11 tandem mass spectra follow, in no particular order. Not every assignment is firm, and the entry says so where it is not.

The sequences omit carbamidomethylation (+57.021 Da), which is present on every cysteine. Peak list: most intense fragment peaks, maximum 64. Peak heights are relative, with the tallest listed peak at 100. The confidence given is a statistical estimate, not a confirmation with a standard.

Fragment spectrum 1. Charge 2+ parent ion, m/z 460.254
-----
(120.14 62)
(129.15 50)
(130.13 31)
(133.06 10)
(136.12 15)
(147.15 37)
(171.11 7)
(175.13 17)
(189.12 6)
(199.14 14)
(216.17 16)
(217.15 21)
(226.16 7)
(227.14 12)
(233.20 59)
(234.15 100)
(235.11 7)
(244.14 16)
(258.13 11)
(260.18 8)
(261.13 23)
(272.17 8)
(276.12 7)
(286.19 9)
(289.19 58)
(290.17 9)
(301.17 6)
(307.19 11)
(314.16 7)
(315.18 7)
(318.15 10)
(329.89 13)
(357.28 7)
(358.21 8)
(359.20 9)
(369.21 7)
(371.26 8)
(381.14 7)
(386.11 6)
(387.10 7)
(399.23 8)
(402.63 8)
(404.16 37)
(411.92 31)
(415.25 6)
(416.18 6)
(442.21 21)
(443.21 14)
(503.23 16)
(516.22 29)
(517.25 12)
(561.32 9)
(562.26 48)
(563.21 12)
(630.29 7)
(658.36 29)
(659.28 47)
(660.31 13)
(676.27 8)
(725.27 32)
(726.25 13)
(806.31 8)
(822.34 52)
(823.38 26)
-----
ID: LFGVVN(+0.98)NR, probability 95% or LFGVVNN(+0.98)R, probability 5%
Interpreted peaks (best match): 120.14 -> imm(F), 233.20 -> a2, 289.19 -> y2, 659.28 -> y6, 404.16 -> y3, 516.22 -> b5, 261.13 -> b2, 175.13 -> y1, 503.23 -> y4, 660.31 -> y6 13C, 517.25 -> b5 13C, 318.15 -> b3, 399.23 -> b4-H2O, 806.31 -> y7, 387.10 -> y3-NH3, 301.17 -> b3-NH3, 386.11 -> y3-H2O

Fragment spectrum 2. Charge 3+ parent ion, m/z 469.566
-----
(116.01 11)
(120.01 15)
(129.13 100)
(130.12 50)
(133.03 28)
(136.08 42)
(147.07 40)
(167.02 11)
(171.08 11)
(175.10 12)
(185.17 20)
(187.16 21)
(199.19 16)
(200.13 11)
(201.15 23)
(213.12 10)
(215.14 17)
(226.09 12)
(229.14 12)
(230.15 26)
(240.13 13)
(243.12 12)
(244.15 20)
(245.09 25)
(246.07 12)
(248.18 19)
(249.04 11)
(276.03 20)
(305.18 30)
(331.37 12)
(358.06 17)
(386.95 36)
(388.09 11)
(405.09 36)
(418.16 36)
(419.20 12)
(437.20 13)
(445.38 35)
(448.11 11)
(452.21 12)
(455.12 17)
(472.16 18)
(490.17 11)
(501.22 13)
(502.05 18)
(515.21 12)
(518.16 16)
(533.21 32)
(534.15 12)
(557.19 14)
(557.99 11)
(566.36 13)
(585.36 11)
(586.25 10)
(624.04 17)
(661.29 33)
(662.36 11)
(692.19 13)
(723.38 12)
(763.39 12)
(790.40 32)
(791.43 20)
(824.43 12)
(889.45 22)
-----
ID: CDEIVEKDIGTK, probability 99%
Interpreted peaks: 129.13 -> y1-H2O, 147.07 -> y1, 418.16 -> y4, 405.09 -> b3, 445.38 -> y8^2, 661.29 -> y6, 533.21 -> y5, 790.40 -> y7, 305.18 -> y3, 133.03 -> a1, 230.15 -> y2-H2O, 889.45 -> y8, 791.43 -> y7 13C, 276.03 -> b2, 248.18 -> y2, 502.05 -> y9^2, 624.04 -> y11^2, 518.16 -> b4, 566.36 -> y10^2, 331.37 -> y6^2, 534.15 -> y5 13C, 515.21 -> y5-H2O, 419.20 -> y4 13C, 662.36 -> y6 13C, 490.17 -> a4

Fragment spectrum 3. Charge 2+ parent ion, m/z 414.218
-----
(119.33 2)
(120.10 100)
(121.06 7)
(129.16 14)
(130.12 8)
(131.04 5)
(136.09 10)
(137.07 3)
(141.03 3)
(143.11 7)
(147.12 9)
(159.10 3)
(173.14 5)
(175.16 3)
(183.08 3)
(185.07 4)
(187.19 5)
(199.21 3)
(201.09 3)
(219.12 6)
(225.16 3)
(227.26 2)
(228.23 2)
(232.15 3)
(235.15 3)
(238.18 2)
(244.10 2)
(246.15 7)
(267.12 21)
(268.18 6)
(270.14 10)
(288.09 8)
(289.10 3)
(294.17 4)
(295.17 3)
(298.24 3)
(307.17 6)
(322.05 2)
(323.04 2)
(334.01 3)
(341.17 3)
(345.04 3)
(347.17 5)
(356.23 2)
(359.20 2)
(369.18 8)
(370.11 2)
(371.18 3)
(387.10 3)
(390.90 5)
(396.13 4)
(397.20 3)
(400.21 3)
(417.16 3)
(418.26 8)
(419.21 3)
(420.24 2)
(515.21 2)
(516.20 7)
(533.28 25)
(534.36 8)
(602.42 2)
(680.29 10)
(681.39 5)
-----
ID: FFN(+0.98)ATVK, probability 99%
Interpreted peaks: 533.28 -> y5, 267.12 -> a2, 129.16 -> y1-H2O, 680.29 -> y6, 147.12 -> y1, 534.36 -> y5 13C, 418.26 -> y4, 246.15 -> y2, 347.17 -> y3, 400.21 -> y4-H2O, 419.21 -> y4 13C

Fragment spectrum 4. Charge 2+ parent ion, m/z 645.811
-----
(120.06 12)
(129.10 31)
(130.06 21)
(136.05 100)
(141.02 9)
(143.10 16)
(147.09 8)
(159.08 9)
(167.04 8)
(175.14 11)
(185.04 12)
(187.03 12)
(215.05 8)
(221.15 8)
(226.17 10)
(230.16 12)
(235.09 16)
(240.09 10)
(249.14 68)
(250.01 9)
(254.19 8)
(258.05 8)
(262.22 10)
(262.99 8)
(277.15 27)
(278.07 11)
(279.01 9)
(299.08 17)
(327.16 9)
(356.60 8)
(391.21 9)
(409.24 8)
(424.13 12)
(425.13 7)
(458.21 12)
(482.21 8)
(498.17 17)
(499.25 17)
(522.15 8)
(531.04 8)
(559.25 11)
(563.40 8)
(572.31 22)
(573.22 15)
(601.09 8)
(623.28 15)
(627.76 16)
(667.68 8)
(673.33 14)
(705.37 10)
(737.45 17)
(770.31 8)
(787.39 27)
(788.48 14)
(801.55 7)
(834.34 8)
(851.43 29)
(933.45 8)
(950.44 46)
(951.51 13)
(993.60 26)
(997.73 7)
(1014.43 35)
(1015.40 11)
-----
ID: LYYNNTIM(+15.99)SR, probability 99%
Interpreted peaks: 136.05 -> imm(Y), 249.14 -> a2, 1014.43 -> y8, 851.43 -> y7, 277.15 -> b2, 737.45 -> y6, 623.28 -> y5, 1015.40 -> y8 13C, 175.14 -> y1, 262.22 -> y2, 391.21 -> y3-H2O, 834.34 -> y7-NH3, 522.15 -> y4, 409.24 -> y3

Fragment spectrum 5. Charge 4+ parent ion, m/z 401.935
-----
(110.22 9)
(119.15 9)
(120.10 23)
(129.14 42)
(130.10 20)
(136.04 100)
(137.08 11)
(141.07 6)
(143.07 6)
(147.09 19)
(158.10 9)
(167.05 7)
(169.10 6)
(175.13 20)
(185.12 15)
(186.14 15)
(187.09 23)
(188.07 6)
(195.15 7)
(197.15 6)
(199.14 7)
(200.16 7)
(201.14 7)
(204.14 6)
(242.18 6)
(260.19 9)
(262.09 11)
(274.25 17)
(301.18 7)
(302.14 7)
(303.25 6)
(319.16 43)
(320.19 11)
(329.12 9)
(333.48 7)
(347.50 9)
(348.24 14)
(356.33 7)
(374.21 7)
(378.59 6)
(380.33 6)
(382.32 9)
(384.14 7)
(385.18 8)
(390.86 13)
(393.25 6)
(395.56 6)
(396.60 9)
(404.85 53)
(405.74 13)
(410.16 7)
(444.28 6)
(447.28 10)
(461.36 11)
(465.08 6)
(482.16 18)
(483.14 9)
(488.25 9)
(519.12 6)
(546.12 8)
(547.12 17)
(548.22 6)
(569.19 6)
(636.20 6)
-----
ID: HGSQHFNIN(+0.98)SYGSR, probability 60% or HGSQHFN(+0.98)INSYGSR, probability 30% or HGSQ(+0.98)HFNINSYGSR, probability 5%
Interpreted peaks (best match): 136.04 -> imm(Y), 404.85 -> b7^2, 319.16 -> y3, 120.10 -> imm(F), 175.13 -> y1, 482.16 -> y4, 274.25 -> b5^2, 547.12 -> b5, 461.36 -> b8^2, 262.09 -> y2, 167.05 -> a2, 410.16 -> b4, 195.15 -> b2, 569.19 -> y5, 548.22 -> b5 13C

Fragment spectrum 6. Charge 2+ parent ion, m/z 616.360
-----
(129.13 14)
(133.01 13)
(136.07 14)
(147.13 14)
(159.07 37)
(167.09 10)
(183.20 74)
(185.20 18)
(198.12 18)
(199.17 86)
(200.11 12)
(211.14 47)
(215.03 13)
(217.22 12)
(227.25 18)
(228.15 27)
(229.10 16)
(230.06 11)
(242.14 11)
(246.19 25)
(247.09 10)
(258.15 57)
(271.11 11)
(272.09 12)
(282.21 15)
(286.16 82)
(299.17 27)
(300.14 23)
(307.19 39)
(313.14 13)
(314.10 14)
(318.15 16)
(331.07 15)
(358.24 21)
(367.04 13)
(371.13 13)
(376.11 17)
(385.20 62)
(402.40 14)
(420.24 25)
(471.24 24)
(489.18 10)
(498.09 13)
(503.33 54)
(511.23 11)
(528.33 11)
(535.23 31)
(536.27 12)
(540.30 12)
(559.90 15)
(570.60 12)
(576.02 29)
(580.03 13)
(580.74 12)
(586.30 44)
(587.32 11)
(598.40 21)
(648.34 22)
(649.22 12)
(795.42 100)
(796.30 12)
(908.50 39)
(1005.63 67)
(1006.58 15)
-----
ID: IIPLFIDICK, probability 99%
Interpreted peaks: 795.42 -> y6, 199.17 -> a2, 1005.63 -> y8, 503.33 -> y8^2, 908.50 -> y7, 307.19 -> y2, 535.23 -> y4, 420.24 -> y3, 648.34 -> y5, 227.25 -> b2, 1006.58 -> y8 13C, 559.90 -> y9^2, 147.13 -> y1, 129.13 -> y1-H2O, 649.22 -> y5 13C, 536.27 -> y4 13C, 796.30 -> y6 13C

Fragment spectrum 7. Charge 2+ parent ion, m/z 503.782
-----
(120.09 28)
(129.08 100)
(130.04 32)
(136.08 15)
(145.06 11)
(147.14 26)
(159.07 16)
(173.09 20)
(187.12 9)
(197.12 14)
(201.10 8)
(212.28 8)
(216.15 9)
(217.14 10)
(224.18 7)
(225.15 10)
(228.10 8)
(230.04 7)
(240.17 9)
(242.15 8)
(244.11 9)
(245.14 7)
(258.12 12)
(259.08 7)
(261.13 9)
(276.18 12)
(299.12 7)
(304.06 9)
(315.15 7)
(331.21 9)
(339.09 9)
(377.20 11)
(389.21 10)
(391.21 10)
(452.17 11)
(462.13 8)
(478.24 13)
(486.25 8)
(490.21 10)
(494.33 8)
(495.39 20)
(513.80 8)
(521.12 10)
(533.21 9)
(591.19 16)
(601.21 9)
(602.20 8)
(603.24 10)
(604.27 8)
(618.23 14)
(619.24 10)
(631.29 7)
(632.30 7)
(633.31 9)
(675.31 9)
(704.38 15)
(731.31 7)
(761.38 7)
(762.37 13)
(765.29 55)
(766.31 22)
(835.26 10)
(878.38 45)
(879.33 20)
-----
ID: KIFNLN(+0.98)EK, probability 95%
Interpreted peaks: 129.08 -> y1-H2O, 765.29 -> y6, 878.38 -> y7, 120.09 -> imm(F), 147.14 -> y1, 766.31 -> y6 13C, 879.33 -> y7 13C, 618.23 -> y5, 276.18 -> y2, 258.12 -> y2-H2O, 389.21 -> b3, 225.15 -> b2-NH3, 391.21 -> y3, 601.21 -> y5-NH3, 242.15 -> b2, 486.25 -> b4-NH3 or y4-H2O, 731.31 -> b6, 224.18 -> b2-H2O

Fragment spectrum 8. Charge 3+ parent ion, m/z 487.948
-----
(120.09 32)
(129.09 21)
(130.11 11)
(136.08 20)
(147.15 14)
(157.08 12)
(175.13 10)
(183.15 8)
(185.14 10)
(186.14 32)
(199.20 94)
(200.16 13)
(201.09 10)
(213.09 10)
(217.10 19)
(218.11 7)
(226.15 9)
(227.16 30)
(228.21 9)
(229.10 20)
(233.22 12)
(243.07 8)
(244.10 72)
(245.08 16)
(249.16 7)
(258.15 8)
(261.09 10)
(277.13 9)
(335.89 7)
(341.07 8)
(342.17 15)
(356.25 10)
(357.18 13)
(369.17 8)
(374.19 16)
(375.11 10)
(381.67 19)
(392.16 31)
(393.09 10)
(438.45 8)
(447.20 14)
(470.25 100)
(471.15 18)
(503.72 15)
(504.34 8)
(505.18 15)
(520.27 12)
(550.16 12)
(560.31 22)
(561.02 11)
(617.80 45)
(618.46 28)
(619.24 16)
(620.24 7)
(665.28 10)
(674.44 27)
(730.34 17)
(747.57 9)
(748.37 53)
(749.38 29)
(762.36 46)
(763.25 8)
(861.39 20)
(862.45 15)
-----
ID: N(+0.98)LLKN(+0.98)YININLK, probability 75% or N(+0.98)LLKNYIN(+0.98)INLK, probability 10% or NLLKN(+0.98)YIN(+0.98)INLK, probability 10%
Interpreted peaks (best match): 470.25 -> b4, 244.10 -> y4^2, 748.37 -> b6, 617.80 -> y10^2, 749.38 -> b6 13C, 129.09 -> y1-H2O, 136.08 -> imm(Y), 229.10 -> b2, 861.39 -> b7, 471.15 -> b4 13C, 730.34 -> b6-H2O, 374.19 -> y3, 342.17 -> b3, 147.15 -> y1, 357.18 -> y3-NH3, 561.02 -> y9^2

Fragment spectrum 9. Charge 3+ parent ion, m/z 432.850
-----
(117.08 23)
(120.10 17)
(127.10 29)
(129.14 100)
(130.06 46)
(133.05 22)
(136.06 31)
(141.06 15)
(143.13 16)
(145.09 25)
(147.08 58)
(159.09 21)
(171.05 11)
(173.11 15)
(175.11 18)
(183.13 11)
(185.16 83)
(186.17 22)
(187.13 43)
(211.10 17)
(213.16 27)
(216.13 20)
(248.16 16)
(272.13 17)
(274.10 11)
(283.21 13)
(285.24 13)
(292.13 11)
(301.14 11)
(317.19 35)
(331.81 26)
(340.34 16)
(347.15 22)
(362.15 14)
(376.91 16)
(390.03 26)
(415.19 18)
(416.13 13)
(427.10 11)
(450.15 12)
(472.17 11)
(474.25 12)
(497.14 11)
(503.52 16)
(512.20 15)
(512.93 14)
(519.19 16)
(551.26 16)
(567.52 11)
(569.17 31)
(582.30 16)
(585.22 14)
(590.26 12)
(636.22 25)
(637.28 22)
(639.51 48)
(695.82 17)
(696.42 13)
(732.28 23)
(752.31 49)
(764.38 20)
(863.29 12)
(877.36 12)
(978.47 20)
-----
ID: SGECMYHN(+0.98)GLK, probability 99%
Interpreted peaks: 129.14 -> y1-H2O, 147.08 -> y1, 317.19 -> y3, 569.17 -> y5, 136.06 -> imm(Y), 127.10 -> b2-H2O, 145.09 -> b2, 117.08 -> a2, 732.28 -> y6, 415.19 -> y4-NH3, 519.19 -> b9^2, 512.20 -> y8^2, 283.21 -> b5^2, 285.24 -> y5^2, 863.29 -> y7, 274.10 -> b3, 427.10 -> precursor-H2O^3

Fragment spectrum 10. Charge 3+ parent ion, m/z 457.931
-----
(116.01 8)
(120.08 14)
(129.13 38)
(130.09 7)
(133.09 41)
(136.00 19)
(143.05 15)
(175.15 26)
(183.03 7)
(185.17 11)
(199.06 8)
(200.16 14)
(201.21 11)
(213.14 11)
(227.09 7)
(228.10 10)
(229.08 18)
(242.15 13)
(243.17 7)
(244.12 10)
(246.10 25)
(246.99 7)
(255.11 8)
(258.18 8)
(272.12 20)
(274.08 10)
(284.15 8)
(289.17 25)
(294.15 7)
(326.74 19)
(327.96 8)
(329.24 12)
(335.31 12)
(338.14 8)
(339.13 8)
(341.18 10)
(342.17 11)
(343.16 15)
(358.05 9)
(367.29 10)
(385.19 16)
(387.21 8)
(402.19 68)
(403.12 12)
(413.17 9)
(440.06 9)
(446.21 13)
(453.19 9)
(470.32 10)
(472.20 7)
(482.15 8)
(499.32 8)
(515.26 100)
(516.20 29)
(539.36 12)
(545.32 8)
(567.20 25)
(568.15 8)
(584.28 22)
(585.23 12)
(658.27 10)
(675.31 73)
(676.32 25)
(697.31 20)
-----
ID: LKVENICLLNR, probability 99%
Interpreted peaks: 515.26 -> y4, 675.31 -> y5, 402.19 -> y3, 175.15 -> y1, 676.32 -> y5 13C, 289.17 -> y2, 584.28 -> b5, 697.31 -> b6, 272.12 -> y2-NH3, 385.19 -> y3-NH3, 242.15 -> b2, 403.12 -> y3 13C, 470.32 -> b4, 341.18 -> b3, 453.19 -> b4-NH3, 338.14 -> y5^2, 258.18 -> y4^2

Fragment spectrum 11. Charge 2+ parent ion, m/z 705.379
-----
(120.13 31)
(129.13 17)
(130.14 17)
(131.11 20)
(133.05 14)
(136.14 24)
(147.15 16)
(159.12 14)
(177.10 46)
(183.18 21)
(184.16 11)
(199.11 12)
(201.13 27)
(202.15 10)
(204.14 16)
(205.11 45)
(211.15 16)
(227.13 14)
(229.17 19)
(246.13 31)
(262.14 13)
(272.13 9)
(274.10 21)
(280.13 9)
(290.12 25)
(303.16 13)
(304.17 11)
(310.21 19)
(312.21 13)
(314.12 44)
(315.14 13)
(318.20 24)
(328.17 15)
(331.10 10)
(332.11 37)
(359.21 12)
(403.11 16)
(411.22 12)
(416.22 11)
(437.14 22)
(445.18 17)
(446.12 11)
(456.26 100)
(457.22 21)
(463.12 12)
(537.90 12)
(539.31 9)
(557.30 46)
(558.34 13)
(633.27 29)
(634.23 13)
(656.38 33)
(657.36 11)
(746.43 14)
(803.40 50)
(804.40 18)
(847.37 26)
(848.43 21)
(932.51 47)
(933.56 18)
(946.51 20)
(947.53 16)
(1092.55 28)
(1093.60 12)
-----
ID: GFLCEFVTPIVK, probability 99%
Interpreted peaks: 456.26 -> y4, 803.40 -> y7, 932.51 -> y8, 177.10 -> a2, 557.30 -> y5, 205.11 -> b2, 656.38 -> y6, 120.13 -> imm(F), 246.13 -> y2, 1092.55 -> y9, 290.12 -> a3, 318.20 -> b3, 457.22 -> y4 13C, 933.56 -> y8 13C, 804.40 -> y7 13C, 129.13 -> y1-H2O, 147.15 -> y1, 558.34 -> y5 13C, 359.21 -> y3, 1093.60 -> y9 13C, 657.36 -> y6 13C, 539.31 -> y5-H2O

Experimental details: Sample origin: Plasmodium berghei anka. Low-resolution MS/MS; allow 0.5 m/z on fragment masses.